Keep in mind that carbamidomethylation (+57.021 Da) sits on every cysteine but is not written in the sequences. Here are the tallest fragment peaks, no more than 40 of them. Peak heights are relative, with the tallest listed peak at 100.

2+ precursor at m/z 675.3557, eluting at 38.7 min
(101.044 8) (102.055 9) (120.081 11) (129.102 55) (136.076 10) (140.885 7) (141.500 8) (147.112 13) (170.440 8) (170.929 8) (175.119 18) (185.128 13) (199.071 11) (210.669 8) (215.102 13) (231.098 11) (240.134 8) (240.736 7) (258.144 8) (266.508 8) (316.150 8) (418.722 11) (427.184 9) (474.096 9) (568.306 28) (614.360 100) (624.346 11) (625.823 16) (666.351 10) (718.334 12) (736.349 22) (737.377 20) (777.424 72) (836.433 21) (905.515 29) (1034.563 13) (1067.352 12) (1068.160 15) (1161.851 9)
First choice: VDTEKYPAIASR
Confidence: confident, 99%
Next best: none close
Modifications: none; Chemical formula: C59H96N16O20; Monoisotopic mass: 1348.6987 Da; Error: -1.4 ppm; Measured neutral mass: 1348.697 Da; Residues the ladder does not order: P7-S11
Assignments: [(614.360, "y6"), (777.424, "y7"), (905.515, "y8"), (568.306, "y10^2"), (736.349, "b6"), (175.119, "y1"), (625.823, "y11^2"), (215.102, "b2"), (1034.563, "y9"), (185.128, "internal-AI"), (718.334, "b6-18"), (231.098, "internal-TE"), (136.076, "Imm-Y"), (666.351, "p-18^2"), (102.055, "Imm-E"), (427.184, "b4-18"), (316.150, "b3"), (258.144, "internal-EK"), (240.134, "internal-EK-18")]

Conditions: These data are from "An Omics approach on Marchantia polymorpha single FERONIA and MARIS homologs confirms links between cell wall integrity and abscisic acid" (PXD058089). The origin of the sample is Marchantia polymorpha. The peptides result from digestion with trypsin. The instrument was Q Exactive Plus, and the fragmentation method was HCD.